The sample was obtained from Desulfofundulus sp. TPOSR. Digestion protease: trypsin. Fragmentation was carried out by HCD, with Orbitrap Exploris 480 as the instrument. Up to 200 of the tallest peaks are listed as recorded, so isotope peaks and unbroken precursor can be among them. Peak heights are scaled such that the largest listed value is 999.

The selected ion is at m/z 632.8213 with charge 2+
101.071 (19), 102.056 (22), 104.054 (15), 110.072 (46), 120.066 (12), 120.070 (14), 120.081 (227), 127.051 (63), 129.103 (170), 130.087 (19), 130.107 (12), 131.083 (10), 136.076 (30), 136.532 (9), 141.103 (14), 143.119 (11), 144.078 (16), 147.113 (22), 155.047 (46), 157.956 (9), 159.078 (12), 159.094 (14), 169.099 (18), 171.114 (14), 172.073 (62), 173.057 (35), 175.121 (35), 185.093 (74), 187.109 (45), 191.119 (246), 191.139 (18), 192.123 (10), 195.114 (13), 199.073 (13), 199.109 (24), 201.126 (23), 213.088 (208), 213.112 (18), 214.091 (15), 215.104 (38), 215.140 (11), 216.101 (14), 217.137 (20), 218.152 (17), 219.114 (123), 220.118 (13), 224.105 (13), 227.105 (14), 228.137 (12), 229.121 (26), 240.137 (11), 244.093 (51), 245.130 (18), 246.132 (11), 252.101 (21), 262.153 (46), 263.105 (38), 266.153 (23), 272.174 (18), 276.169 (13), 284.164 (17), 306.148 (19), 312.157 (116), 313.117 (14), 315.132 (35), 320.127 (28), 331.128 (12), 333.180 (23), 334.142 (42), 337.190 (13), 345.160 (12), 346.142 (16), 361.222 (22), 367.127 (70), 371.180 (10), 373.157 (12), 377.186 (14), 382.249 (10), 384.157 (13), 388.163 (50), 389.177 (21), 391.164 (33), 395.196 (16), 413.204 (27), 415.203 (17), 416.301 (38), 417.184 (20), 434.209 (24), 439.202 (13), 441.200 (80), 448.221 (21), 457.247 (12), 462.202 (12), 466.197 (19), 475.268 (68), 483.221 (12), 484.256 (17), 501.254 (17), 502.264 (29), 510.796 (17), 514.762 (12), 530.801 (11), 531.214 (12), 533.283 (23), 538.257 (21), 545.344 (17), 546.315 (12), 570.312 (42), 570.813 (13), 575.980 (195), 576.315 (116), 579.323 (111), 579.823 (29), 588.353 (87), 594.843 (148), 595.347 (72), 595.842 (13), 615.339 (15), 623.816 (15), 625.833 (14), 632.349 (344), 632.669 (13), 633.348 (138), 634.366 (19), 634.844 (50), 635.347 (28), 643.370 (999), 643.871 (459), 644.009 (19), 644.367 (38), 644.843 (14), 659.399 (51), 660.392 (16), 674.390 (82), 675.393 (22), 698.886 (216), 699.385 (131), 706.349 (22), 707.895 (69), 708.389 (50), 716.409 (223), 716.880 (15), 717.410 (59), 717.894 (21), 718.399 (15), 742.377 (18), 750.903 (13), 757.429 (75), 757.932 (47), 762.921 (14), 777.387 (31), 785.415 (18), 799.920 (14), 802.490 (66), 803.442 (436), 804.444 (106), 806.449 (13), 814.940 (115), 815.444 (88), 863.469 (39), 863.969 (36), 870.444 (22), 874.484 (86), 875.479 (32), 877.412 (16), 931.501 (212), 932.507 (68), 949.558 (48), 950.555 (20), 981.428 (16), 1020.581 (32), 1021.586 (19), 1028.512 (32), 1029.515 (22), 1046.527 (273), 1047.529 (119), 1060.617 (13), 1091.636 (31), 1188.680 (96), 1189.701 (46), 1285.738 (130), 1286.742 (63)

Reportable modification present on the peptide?
No modification to report.

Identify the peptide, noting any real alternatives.
#1 AFDGASGALNVSR | 99%

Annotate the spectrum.
120.081 → imm. F
175.121 → y1
191.119 → a2
192.123 → a2 13C
216.101 → internal-GAS
219.114 → b2
220.118 → b2 13C
244.093 → internal-DGA
262.153 → y2
306.148 → a3
320.127 → internal-FDG
331.128 → internal-DGAS
334.142 → b3
361.222 → y3
373.157 → b4-H2O
391.164 → b4
434.209 → a5
462.202 → b5
475.268 → y4
514.762 → y11-H2O(2+)
588.353 → y5
623.816 → prec-H2O(2+)
716.409 → y7
717.410 → y7 13C
803.442 → y8
804.444 → y8 13C
874.484 → y9
931.501 → y10
932.507 → y10 13C
1028.512 → y11-H2O
1029.515 → y11-H2O 13C
1046.527 → y11
1047.529 → y11 13C

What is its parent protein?
LarA-like N-terminal domain-containing protein (SAMN02745219_01411, A0A1M6F9H2, Desulfofundulus thermosubterraneus), residues 429 to 441.